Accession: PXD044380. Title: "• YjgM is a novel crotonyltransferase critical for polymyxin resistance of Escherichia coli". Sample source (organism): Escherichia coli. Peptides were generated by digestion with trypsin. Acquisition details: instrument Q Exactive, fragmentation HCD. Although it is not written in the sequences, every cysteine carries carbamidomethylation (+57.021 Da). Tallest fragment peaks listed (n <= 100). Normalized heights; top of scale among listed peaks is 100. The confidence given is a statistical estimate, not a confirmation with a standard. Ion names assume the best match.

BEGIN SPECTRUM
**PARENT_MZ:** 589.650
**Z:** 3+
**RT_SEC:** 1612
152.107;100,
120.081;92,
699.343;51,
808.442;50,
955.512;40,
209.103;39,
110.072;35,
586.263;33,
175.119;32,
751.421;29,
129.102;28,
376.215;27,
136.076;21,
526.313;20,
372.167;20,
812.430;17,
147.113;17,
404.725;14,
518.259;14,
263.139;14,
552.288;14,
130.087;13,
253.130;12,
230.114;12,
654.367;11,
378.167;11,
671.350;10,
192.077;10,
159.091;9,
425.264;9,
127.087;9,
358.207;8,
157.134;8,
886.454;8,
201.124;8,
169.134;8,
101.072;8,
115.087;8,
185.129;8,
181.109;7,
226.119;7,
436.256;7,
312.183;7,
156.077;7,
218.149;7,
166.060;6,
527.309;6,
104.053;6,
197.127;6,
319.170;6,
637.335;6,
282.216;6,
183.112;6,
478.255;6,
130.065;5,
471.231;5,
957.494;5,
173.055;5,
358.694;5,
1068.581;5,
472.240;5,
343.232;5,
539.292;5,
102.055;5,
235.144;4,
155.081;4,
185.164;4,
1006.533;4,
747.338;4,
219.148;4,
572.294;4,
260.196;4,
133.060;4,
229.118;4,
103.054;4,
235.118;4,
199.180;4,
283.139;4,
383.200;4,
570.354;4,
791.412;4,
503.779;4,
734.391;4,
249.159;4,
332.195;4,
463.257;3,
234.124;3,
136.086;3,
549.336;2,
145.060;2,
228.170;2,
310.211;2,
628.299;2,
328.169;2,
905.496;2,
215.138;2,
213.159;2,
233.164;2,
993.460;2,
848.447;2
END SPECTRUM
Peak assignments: 175.119 -> y(1)+; 425.264 -> y(3)+; 526.313 -> y(4)+; 654.367 -> y(5)+; 751.421 -> y(6)+; 376.215 -> y(6)++; 808.442 -> y(7)+; 404.725 -> y(7)++; 955.512 -> y(8)+; 478.255 -> y(8)++; 848.447 -> y(14)++; 209.103 -> b(2)+; 372.167 -> b(3)+; 471.231 -> b(4)+; 586.263 -> b(5)+; 699.343 -> b(6)+; 812.430 -> b(7)+; 637.335 -> y(5)-NH3+; 319.170 -> y(5)-NH3++; 734.391 -> y(6)-NH3+; 791.412 -> y(7)-NH3+; 181.109 -> a(2)+; 671.350 -> a(6)+; 127.087 -> int(GP-CO); 155.081 -> int(GP); 197.127 -> int(TL-H2O); 201.124 -> int(DI-CO); 215.138 -> int(TL); 226.119 -> int(PQ); 229.118 -> int(DI); 230.114 -> int(QT); 235.144 -> int(YV-CO); 263.139 -> int(YV); 283.139 -> int(GPQ); 378.167 -> int(YVD); 101.072 -> immonium Q; 110.072 -> immonium H; 120.081 -> immonium F; 136.076 -> immonium Y
Peptide call: AHYVDIIFGPQTLHR, probability 99%
Mods: none
Monoisotopic mass: 1765.9264 Da
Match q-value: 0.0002
Protein match: tRNA-2-methylthio-N(6)-dimethylallyladenosine synthase (miaB, P0AEI3)
Residues: 96-110
Observed mass: 1765.928 Da
Order not shown by the fragments: L13-H14